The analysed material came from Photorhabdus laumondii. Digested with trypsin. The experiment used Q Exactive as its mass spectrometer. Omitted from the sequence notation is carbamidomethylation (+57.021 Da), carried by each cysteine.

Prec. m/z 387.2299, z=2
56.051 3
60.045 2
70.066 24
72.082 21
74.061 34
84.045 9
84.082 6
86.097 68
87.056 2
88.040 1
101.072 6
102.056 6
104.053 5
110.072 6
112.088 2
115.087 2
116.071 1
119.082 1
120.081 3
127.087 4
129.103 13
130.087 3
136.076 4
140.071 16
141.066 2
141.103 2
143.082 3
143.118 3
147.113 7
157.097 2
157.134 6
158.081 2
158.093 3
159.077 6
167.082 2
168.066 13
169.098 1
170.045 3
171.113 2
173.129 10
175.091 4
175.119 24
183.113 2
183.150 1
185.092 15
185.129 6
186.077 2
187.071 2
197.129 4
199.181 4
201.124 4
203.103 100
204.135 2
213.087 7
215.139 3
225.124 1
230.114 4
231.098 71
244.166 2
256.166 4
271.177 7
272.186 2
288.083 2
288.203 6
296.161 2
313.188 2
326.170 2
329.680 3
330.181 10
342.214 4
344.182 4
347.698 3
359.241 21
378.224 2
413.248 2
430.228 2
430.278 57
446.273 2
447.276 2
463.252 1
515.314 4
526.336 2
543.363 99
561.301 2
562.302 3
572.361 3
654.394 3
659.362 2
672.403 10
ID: TELAALR
Estimated confidence: confident, 99%
Formula: C33H60N10O11; Precursor error: +1.2 ppm; Cleavages seen: 6 of 6; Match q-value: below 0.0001; Organism: Photorhabdus laumondii; Neutral mass: 772.445 Da; Residues the ladder does not order: none
Explained peaks:
- 175.119: y1
- 288.203: y2
- 359.241: y3
- 430.278: y4
- 543.363: y5
- 272.186: y5(2+)
- 672.403: y6
- 231.098: b2
- 344.182: b3
- 158.093: y1-NH3
- 271.177: y2-NH3
- 342.214: y3-NH3
- 413.248: y4-NH3
- 526.336: y5-NH3
- 654.394: y6-H2O
- 213.087: b2-H2O
- 326.170: b3-H2O
- 74.061: a1
- 203.103: a2
- 378.224: precursor-H2O(2+)
- 115.087: internal AA-CO
- 143.082: internal AA
- 157.134: internal LA-CO
- 185.129: internal LA
- 256.166: internal LAA
- 84.045: immonium E-H2O
- 86.097: immonium L/I
- 102.056: immonium E
- 112.088: immonium R-NH3